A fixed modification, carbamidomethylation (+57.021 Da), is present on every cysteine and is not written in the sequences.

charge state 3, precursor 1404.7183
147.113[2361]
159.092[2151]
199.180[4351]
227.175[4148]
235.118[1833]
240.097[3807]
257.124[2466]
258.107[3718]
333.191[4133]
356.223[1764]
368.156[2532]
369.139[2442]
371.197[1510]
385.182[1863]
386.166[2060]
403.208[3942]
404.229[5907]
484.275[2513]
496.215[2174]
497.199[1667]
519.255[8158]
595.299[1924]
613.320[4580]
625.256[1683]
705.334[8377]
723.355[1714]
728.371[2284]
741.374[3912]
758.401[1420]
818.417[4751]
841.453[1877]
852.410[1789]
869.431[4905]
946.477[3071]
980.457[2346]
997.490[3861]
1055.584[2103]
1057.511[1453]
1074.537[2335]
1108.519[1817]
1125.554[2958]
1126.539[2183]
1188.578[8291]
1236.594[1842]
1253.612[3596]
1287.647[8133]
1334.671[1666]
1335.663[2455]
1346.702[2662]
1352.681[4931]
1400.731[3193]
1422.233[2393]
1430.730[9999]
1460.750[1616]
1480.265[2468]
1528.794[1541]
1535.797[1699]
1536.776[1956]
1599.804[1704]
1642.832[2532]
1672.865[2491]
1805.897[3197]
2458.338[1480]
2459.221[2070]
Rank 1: LLEQEQQQQQVPAPHPIDLTIYNQIVNQQLWDAWK
Probability: 99%
Formula: C191H291N51O57
Monoisotopic mass: 4211.1440 Da
Cleavages seen: 24 of 34
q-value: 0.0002
Order not shown by the fragments: E3-Q4, P12-A13, P14-I21
Peak annotations:
  147.11 y1
  159.09 imm W
  199.18 a2
  227.18 b2
  235.12 internal PH
  240.10 internal EQ-H2O
  257.12 internal QQ
  258.11 internal EQ
  333.19 y2
  368.16 internal QEQ-H2O
  385.18 internal QQQ
  386.17 internal QEQ
  403.21 internal PAPH
  404.23 y3
  484.28 b4
  519.26 y4
  613.32 b5
  705.33 y5
  741.37 b6
  818.42 y6
  852.41 b7-NH3
  869.43 b7
  946.48 y7
  980.46 b8-NH3
  997.49 b8
  1057.51 y8-NH3
  1074.54 y8
  1108.52 b9-NH3
  1125.55 b9
  1188.58 y9
  1236.59 b10-NH3
  1253.61 b10
  1287.65 y10
  1334.67 b11-H2O
  1335.66 b11-NH3
  1346.70 y22²⁺
  1352.68 b11
  1400.73 y11
  1422.23 y24-NH3²⁺
  1430.73 y24²⁺
  1480.27 y25²⁺
  1528.79 y12
  1535.80 y26-NH3²⁺
  1599.80 b14-H2O
  1642.83 y13
  1805.90 y14

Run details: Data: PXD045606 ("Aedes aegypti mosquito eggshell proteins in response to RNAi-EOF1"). Taxon: Aedes aegypti aegypti. Digestion of the proteins employed trypsin. Acquisition instrument: Q Exactive Plus.